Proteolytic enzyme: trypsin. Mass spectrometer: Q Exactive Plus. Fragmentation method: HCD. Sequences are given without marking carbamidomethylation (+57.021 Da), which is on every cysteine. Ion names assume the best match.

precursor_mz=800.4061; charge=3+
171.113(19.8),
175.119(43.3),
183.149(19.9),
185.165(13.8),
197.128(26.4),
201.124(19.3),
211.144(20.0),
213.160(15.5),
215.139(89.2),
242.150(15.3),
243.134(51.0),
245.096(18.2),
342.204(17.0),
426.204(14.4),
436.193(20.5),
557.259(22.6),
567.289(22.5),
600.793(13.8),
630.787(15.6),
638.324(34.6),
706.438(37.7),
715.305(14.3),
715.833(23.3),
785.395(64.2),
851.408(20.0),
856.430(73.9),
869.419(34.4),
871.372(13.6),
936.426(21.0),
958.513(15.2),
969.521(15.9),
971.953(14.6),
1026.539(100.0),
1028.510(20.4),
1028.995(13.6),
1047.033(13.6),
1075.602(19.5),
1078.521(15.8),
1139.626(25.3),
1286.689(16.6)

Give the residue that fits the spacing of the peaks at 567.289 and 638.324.
Peak-to-peak difference 71.035; matches alanine (A), residue mass 71.037.

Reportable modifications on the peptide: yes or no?
Yes, it is modified: oxidation on M7 and oxidation on M9.

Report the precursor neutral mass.
Applying (m/z − 1.00728) × 3 yields 2398.196 Da.

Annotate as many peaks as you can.
175.119 = y1; 567.289 = y4; 638.324 = y5; 785.395 = y6; 856.430 = y7; 969.521 = y8; 1026.539 = y9; 1139.626 = y10; 1286.689 = y11; 243.134 = b2; 869.419 = b7; 557.259 = b9(2+); 630.787 = b10(2+); 851.408 = b7-H2O; 426.204 = b7-H2O(2+); 215.139 = a2; 171.113 = int. LG; 183.149 = int. LP-CO; 211.144 = int. LP; 242.150 = int. GLA; 245.096 = int. M[Oxidation]P

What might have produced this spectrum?
ELPRPEM[Oxidation]PM[Oxidation]FLGLAFATQYR
Chance of being right: 0.99

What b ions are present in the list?
b2, b7, b9 and b10.

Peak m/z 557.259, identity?
m/z 557.259 represents b9(2+), namely the first 9 residues (ELPRPEMPM), charge 2+.